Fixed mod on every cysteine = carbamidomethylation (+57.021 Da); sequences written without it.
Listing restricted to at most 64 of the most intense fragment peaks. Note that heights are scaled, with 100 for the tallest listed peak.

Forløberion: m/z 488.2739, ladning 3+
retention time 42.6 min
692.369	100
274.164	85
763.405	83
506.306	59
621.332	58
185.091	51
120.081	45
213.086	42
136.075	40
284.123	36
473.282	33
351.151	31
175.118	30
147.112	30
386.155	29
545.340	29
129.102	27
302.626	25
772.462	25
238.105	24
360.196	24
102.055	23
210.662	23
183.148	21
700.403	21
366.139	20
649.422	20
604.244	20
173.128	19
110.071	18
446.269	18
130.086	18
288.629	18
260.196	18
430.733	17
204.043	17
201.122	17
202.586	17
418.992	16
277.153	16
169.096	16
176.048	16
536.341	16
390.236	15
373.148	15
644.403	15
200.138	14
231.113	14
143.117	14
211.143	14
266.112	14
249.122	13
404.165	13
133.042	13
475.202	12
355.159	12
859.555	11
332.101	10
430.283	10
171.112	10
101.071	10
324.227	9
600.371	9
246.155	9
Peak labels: y1 +K at 147.11, y2 +I at 260.20, y4 +YL at 536.34, y5 +L at 649.42, y7 +PL at 859.56, y7 2+ at 430.28, b3 +HEH at 404.17, b3 2+ at 202.59, b4 +A at 475.20, b4 2+ at 238.11, b5 +E at 604.24, b5 2+ at 302.63, b6 2+ +P at 351.15, y1-H2O at 129.10, y1-NH3 at 130.09, b3-H2O at 386.16, internal PLL at 324.23, internal LLY at 390.24, internal PLLYL at 600.37, imm E at 102.06, imm H at 110.07, imm Y at 136.08
Best match: HEHAEPLLYLIK - high
Modifications: none; Chemical formula: C69H107N17O18; Intensity explained: 28%; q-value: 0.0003

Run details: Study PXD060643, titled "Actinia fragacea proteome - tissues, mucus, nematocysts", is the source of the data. This sample is of Actinia fragacea origin. Proteins were cut into peptides with trypsin. The peptides were measured on Q Exactive HF.